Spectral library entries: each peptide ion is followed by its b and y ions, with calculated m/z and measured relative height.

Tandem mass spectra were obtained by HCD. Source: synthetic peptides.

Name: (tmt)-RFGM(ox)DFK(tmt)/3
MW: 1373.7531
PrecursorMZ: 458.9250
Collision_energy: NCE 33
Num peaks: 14
193.64 119 b1^2
262.18 152 y2^2
267.17 34 b2^2
295.68 68 b3^2
319.69 17 y3^2
369.20 17 b4^2
376.28 999 y1
386.27 51 b1
426.72 576 b5^2
500.25 17 b6^2
523.34 931 y2
533.34 34 b2
638.37 254 y3
852.42 17 b5

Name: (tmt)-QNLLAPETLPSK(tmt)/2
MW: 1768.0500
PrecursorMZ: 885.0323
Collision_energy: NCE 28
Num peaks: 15
358.23 187 b1
376.28 125 y1
472.27 187 b2
560.36 874 y3
585.36 375 b3
673.44 125 y4
698.44 624 b4
769.48 999 b5
774.49 125 y5
995.57 62 b7
1000.59 749 y7
1071.62 250 y8
1096.62 62 b8
1184.71 125 y9
1209.70 125 b9

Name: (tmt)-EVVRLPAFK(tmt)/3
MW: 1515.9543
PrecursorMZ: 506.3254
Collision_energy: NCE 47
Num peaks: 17
346.22 30 y4^2
357.23 390 b4^2
359.21 759 b1
376.28 500 y1
413.77 10 b5^2
458.28 999 b2
480.81 10 y6^2
497.82 40 b7^2
523.34 430 y2
530.35 40 y7^2
557.35 440 b3
571.35 10 b8^2
579.88 60 y8^2
594.38 340 y3
691.43 430 y4
713.45 20 b4
804.52 60 y5

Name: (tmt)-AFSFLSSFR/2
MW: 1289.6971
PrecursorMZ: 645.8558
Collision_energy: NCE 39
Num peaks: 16
175.12 999 y1
301.21 490 b1
322.19 110 y2
409.22 50 y3
448.28 240 b2
496.25 110 y4
535.31 440 b3
609.34 120 y5
682.38 769 b4
756.40 160 y6
795.46 360 b5
843.44 260 y7
882.49 240 b6
969.52 190 b7
990.50 370 y8
1116.59 180 b8

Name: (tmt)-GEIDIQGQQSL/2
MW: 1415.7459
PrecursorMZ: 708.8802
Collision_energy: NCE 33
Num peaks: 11
132.10 90 y1
219.13 130 y2
347.19 90 y3
416.23 90 b2
529.32 150 b3
644.35 999 b4
757.43 769 b5
885.49 709 b6
942.51 260 b7
1070.57 320 b8
1198.63 40 b9

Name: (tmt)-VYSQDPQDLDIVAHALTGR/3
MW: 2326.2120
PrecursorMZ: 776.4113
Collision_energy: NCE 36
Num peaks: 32
175.12 60 y1
232.14 30 y2
327.69 110 y6^2
329.24 130 b1
333.19 50 y3
363.21 40 y7^2
412.74 30 y8^2
446.27 80 y4
469.28 20 y9^2
492.30 150 b2
517.31 190 y5
526.80 10 y10^2
579.33 100 b3
583.34 10 y11^2
654.37 240 y6
707.39 160 b4
725.41 360 y7
753.41 30 y14^2
822.42 999 b5
824.47 290 y8
919.47 20 b6
937.56 140 y9
1047.53 50 b7
1052.58 210 y10
1162.56 90 b8
1165.67 70 y11
1275.64 10 b9
1280.70 90 y12
1390.67 80 b10
1408.75 20 y13
1503.75 10 b11
1505.81 20 y14

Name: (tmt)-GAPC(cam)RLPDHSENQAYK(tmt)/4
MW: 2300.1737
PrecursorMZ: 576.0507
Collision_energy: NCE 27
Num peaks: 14
270.17 10 y2^2
287.19 20 b1
358.23 100 b2
376.28 370 y1
386.21 90 b5^2
411.88 110 b9^3
440.89 70 b10^3
442.75 40 b6^2
483.91 60 b11^3
491.28 20 b7^2
521.92 150 b12^3
539.34 430 y2
548.79 999 b8^2
564.61 30 b13^3

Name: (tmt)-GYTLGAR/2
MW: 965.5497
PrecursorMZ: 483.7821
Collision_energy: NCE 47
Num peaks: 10
175.12 999 y1
246.16 60 y2
287.19 250 b1
303.18 100 y3
416.26 90 y4
450.26 380 b2
517.31 60 y5
551.30 609 b3
664.39 130 b4
721.41 180 b5

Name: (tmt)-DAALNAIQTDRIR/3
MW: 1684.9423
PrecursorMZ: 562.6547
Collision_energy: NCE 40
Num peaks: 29
175.12 450 y1
222.66 539 y3^2
280.17 30 y4^2
288.20 150 y2
330.69 30 y5^2
345.20 180 b1
394.72 50 y6^2
416.23 280 b2
444.30 170 y3
451.26 50 y7^2
486.78 40 y8^2
487.27 999 b3
543.80 30 y9^2
559.33 20 y4
600.36 699 b4
635.86 40 y11^2
660.38 40 y5
671.38 190 y12^2
699.88 80 b11^2
714.40 669 b5
756.42 50 b12^2
785.44 390 b6
788.44 70 y6
898.52 50 b7
901.52 20 y7
972.56 10 y8
1026.58 40 b8
1086.60 20 y9
1242.65 20 b10

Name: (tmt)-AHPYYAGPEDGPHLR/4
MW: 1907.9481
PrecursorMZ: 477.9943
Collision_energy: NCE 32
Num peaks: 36
175.12 180 y1
213.13 100 y3^2
219.64 50 b2^2
261.66 120 y4^2
268.16 80 b3^2
288.20 120 y2
290.17 350 y5^2
301.21 310 b1
347.69 100 y6^2
349.69 220 b4^2
412.21 20 y7^2
425.26 140 y3
431.23 170 b5^2
438.27 999 b2
460.73 290 y8^2
466.75 80 b6^2
489.24 270 y9^2
491.24 110 y13^3
495.26 260 b7^2
522.31 160 y4
524.76 170 y10^2
535.32 60 b3
579.34 320 y5
606.29 110 y11^2
608.30 40 b9^2
665.82 30 b10^2
687.83 40 y12^2
694.36 200 y6
698.38 70 b4
823.41 120 y7
861.45 40 b5
920.46 60 y8
932.48 50 b6
977.48 140 y9
989.50 40 b7
1048.52 80 y10

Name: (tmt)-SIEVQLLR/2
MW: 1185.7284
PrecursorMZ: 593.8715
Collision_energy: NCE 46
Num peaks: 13
175.12 619 y1
288.20 70 y2
317.20 270 b1
401.29 50 y3
430.29 230 b2
529.35 40 y4
559.33 999 b3
628.41 150 y5
658.40 410 b4
757.46 50 y6
786.46 290 b5
870.54 50 y7
899.54 30 b6

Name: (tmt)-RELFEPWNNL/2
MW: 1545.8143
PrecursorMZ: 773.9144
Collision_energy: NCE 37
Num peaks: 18
132.10 20 y1
246.14 90 y2
360.19 50 y3
386.27 120 b1
452.76 579 b5^2
501.28 999 b6^2
515.31 80 b2
546.27 20 y4
594.32 300 b7^2
628.40 70 b3
643.32 140 y5
651.35 559 b8^2
708.37 220 b9^2
775.47 150 b4
904.51 529 b5
1001.56 30 b6
1187.64 70 b7
1301.68 80 b8

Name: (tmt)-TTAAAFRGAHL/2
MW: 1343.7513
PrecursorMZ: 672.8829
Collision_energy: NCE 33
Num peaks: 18
269.16 210 y2
331.22 270 b1
397.22 130 y4
432.27 120 b2
474.78 80 b7^2
503.30 140 b3
538.81 70 b9^2
553.32 40 y5
574.34 110 b4
607.34 999 b10^2
645.38 290 b5
700.39 50 y6
771.43 70 y7
792.45 60 b6
842.46 110 y8
913.50 150 y9
948.55 40 b7
1014.55 270 y10

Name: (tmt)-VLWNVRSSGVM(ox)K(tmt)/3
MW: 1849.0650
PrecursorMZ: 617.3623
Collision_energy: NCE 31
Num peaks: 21
262.16 120 y2^2
329.24 999 b1
340.20 60 y4^2
376.28 899 y1
442.32 529 b2
499.31 589 b6^2
505.29 70 y7^2
523.31 410 y2
542.83 150 b7^2
554.82 100 y8^2
611.84 140 y9^2
628.40 270 b3
664.39 130 b10^2
679.40 220 y4
704.88 400 y10^2
737.91 160 b11^2
742.44 709 b4
761.42 969 y11^2
766.43 190 y5
841.51 300 b5
853.47 340 y6